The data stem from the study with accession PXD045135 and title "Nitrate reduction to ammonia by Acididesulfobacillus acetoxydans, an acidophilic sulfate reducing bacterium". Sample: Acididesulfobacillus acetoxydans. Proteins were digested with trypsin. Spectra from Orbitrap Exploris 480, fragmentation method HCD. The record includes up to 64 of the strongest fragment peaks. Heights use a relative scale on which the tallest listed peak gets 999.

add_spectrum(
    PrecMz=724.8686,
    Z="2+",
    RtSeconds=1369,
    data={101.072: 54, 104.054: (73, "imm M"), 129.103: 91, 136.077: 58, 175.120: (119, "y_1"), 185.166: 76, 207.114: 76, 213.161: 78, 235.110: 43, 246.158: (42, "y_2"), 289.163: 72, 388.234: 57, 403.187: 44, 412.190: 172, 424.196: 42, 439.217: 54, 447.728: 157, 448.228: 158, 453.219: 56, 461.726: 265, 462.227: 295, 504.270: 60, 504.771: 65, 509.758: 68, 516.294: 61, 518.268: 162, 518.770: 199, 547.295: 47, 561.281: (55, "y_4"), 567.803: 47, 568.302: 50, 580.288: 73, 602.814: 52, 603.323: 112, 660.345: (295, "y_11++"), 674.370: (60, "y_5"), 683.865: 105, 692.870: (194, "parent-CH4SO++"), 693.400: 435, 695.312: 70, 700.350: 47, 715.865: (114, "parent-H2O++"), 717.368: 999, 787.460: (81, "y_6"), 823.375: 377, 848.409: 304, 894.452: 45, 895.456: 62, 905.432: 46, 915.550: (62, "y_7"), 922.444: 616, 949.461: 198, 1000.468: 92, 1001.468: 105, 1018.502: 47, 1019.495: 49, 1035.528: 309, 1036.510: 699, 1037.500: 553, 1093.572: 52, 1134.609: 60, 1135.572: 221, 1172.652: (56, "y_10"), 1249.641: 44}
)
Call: EM(ox)GAEKLLWEAR
Conf.: 0.90
Also possible: none
Calculated mass: 1447.7130 Da
Precursor mass error: +6.7 ppm
Matched intensity: 12%
Backbone bonds with an ion: 8 of 11
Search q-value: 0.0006
Taxon: Acididesulfobacillus acetoxydans
Measured neutral mass: 1447.723 Da
Stretches of unproven order: G3-E5, W9-E10
Another precursor seems to contribute: TGAGHGVDQVLVSTMGGSQVNR (3+, m/z 724.03): 289.163 y_2; 388.234 y_3; 424.196 b_5; 516.294 y_4; 580.288 b_7; 603.323 y_5; 695.312 b_8; 717.368 y_7; 823.375 b_9; 848.409 y_8; 922.444 b_10; 949.461 y_9; 1035.528 b_11